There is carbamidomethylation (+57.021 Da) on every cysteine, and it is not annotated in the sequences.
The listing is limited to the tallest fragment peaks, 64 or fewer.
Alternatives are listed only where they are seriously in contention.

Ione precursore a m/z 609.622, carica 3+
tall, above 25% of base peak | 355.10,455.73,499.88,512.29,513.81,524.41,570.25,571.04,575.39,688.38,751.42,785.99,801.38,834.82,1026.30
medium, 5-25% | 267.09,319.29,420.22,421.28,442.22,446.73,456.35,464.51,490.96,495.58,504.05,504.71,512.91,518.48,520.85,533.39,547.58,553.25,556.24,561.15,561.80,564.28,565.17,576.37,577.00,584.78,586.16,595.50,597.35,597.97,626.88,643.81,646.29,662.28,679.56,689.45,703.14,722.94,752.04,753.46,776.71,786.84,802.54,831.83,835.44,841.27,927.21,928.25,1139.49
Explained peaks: [(575.39, "y5"), (688.38, "y6 +L"), (801.38, "y7 +I"), (643.81, "y11++"), (679.56, "y12++ +A"), (722.94, "y13++ +S"), (751.42, "y14++ +G"), (834.82, "y15++ +S[Phospho]"), (927.21, "b9"), (1026.30, "b10 +V"), (513.81, "b10++"), (1139.49, "b11 +I"), (570.25, "b11++"), (626.88, "b12++ +L"), (662.28, "b13++ +A"), (776.71, "b15++ +DL"), (841.27, "b16++ +E"), (785.99, "y15-H3PO4++"), (524.41, "y15-H3PO4+++"), (504.71, "b10-H2O++"), (831.83, "b16-H2O++"), (355.10, "a4"), (464.51, "b9++ or b10-H3PO4++"), (586.16, "y16+++ or y10++"), (577.00, "precursor-H3PO4+++"), (576.37, "y5 13C"), (689.45, "y6 13C"), (802.54, "y7 13C"), (928.25, "b9 13C")]
Likeliest peptide: ASS[Phospho]GSADRDVILADLEK (prob. 0.95)
PTMs: phosphorylation on S3
Calculated mass: 1825.8459 Da
Backbone bonds with an ion: 12 of 16
Neutral mass: 1825.844 Da
Residues whose order the peaks leave open: A1-S2, D7-D9, D14-L15

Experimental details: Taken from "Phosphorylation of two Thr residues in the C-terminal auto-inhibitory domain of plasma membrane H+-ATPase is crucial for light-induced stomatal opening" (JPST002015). Species sampled: Arabidopsis thaliana. Recorded for this sample: material: guard cell protoplasts; extract: phosphopeptides (HAMMOC enrichment). Digestion protease: trypsin. Spectrometer: LTQ Orbitrap. Fragments were measured at unit resolution, so match them within 0.5 m/z.